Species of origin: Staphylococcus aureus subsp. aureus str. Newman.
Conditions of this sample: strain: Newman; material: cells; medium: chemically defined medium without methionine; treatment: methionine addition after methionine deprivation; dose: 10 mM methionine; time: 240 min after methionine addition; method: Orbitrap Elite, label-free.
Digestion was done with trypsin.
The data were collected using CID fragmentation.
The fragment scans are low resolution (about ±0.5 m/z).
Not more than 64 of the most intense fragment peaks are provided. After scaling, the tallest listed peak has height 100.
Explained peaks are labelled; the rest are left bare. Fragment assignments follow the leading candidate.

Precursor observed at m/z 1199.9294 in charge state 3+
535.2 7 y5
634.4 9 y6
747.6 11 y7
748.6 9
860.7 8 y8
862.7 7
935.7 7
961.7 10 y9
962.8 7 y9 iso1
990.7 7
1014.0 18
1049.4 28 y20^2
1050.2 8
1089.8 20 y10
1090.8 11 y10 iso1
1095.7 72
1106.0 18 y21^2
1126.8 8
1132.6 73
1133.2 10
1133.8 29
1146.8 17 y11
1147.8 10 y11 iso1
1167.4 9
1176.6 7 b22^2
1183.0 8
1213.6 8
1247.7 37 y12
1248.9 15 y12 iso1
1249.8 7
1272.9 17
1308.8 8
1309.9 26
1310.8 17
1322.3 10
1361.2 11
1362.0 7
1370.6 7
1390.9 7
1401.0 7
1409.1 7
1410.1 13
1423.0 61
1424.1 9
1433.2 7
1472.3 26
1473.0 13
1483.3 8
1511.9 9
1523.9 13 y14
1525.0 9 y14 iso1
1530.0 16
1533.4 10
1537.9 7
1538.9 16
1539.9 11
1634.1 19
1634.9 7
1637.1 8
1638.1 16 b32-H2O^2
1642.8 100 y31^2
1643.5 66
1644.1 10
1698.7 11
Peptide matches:
1. VSQPEDVSNVVSFLAGKDSDYITGQTIIVDGGMR	90%
Formula: C155H249N41O55S
Theoretical neutral mass: 3596.7668 Da
Precursor error: -0.1 ppm
Matched intensity: 33%
Cleavages seen: 12 of 33
Species: Staphylococcus aureus
Neutral mass: 3596.766 Da
Residues whose order the peaks leave open: V1-Q3, P4-F13, A15-D20, Y21-I22, D30-R34